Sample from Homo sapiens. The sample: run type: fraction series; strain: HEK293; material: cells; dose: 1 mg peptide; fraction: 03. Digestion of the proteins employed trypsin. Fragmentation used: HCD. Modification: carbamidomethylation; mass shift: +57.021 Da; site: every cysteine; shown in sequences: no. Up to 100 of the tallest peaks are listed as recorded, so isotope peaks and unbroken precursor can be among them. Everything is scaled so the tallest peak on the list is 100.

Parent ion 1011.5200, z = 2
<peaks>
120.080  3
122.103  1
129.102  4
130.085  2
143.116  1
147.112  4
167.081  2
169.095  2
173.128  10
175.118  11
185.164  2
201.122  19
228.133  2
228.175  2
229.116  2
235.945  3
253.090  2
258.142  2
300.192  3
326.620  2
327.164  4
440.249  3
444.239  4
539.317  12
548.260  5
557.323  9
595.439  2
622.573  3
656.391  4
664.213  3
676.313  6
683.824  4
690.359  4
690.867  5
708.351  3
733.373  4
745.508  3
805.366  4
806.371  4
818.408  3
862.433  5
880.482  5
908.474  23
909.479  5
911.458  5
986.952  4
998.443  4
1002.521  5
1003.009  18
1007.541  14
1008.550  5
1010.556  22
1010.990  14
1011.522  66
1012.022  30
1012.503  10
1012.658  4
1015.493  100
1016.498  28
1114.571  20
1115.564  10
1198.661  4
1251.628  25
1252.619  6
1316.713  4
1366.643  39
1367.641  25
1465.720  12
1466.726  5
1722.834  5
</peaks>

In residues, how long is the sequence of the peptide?
18 residues long.

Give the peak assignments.
y1 +R at 175.12, y4 +MQN at 548.26, y5 +Q at 676.31, y6 +E at 805.37, y8 +PL at 1015.49, y9 +V at 1114.57, y10 +H at 1251.63, y11 +N(deam) at 1366.64, y11(2+) at 683.82, y12 +V at 1465.72, y12(2+) at 733.37, y14(2+) +GL at 818.41, y15 +S at 1722.83, y16(2+) +V at 911.46, b2 +TV at 201.12, b3 +V at 300.19, b5 +SG at 444.24, b6 +L at 557.32, b7 +V at 656.39, b9 +N(deam)H at 908.47, b10 +V at 1007.54, b6-H2O at 539.32, a2 at 173.13, a9 at 880.48, prec-H2O(2+) at 1002.52, prec-NH3(2+) at 1003.01, prec(2+) at 1011.52, internal-N(deam)H at 253.09, internal-SGL at 258.14, y6 isotope at 806.37, b9 isotope at 909.48, b10 isotope at 1008.55, prec(2+) isotope at 1012.02, y8 isotope at 1016.50, y11 isotope at 1367.64, y12 isotope at 1466.73

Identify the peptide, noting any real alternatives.
TVVSGLVN(deam)HVPLEQMQNR (prob. 99%)